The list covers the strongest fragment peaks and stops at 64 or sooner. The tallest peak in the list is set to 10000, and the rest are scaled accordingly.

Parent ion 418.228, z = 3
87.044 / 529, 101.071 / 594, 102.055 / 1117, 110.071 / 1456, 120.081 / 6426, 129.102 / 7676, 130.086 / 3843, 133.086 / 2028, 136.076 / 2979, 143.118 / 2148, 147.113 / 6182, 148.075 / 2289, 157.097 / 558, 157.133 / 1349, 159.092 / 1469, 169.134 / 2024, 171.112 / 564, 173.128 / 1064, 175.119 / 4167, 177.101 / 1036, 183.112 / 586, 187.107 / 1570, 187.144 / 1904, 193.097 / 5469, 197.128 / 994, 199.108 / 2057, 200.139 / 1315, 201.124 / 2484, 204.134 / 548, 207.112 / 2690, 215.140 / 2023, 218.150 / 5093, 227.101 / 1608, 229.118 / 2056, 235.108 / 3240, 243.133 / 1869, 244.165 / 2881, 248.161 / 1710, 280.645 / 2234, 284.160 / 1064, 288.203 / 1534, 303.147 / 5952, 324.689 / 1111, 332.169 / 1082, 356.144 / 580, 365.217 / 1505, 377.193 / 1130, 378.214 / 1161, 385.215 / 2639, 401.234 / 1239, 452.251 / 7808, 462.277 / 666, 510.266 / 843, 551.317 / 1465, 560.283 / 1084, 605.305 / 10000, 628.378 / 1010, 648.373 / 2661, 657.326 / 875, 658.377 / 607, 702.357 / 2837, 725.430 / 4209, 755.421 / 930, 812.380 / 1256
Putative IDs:
- [Carbamidomethyl]-YRIDPVSFAK [70%]
Neutral mass: 1251.662 Da
Annotation: imm. F (120.081), y1-H2O (129.102), y1-NH3 (130.086), imm. Y (136.076), y1 (147.113), int(PV-CO) (169.134), y3++ (183.112), int(VS) (187.107), a1 (193.097), int(PV) (197.128), y2-H2O (200.139), y2-NH3 (201.124), int(SF-CO) (207.112), y2 (218.150), int(ID) (229.118), int(SF) (235.108), int(PVS) (284.160), y6++ (324.689), y3 (365.217), b2 (377.193), y4 (452.251), a3 (462.277), y5 (551.317), b4 (605.305), y6 (648.373), b5 (702.357)

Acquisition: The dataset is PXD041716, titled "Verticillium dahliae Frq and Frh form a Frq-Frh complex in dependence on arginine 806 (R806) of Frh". This sample is of Verticillium dahliae JR2 origin. Experimental condition: strain: JR2; material: mycelium; medium: simulated xylem medium; time: 2 days; extract: GFP pull-down eluate. The protein sample was treated with trypsin for digestion. The peptides were measured on Q Exactive HF. Charge deconvolution was applied to those fragments whose charge was readable.